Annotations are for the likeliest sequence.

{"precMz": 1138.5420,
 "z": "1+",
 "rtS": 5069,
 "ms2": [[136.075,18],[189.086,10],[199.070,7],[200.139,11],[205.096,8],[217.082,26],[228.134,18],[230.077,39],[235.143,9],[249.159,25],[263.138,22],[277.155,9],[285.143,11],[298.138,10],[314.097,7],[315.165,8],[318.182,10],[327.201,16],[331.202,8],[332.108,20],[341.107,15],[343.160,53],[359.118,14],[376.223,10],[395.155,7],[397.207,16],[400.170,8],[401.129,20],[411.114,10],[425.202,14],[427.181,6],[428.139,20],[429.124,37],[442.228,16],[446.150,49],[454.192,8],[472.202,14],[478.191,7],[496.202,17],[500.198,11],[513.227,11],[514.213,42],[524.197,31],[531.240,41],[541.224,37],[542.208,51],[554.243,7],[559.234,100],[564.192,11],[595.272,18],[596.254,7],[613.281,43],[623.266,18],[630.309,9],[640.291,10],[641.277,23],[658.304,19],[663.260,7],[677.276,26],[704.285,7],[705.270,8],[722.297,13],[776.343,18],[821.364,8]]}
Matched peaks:
immonium Y: 136.08
a2: 189.09
y1: 205.10
b2: 217.08
y2: 318.18
int NLV: 327.20
b3: 332.11
int EDN-H2O: 341.11
int DNL: 343.16
int EDN: 359.12
int LVY: 376.22
b4-H2O: 428.14
b4-NH3: 429.12
int DNLV: 442.23
b4: 446.15
int EDNL: 472.20
a5: 531.24
b5-H2O: 541.22
b5-NH3: 542.21
b5: 559.23
a6: 630.31
b6-H2O: 640.29
b6-NH3: 641.28
b6: 658.30
b7: 821.36
Possible identities: {"SEDNLVYIW": "99%"}
Calculated mass: 1137.5342 Da | Precursor error: +0.4 ppm | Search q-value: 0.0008 | Measured neutral mass: 1137.535 Da

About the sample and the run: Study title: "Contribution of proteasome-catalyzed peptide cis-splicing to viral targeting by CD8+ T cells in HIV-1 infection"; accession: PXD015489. In terms of species, the sample is from Homo sapiens. Sample conditions: strain: C8166; material: T cell line cells; treatment: HIV-1 IIIB infection; extract: HLA class I-bound peptides (W6/32 immunoprecipitation). Proteolytic digestion was not part of the sample preparation. The instrument was Orbitrap Fusion Lumos.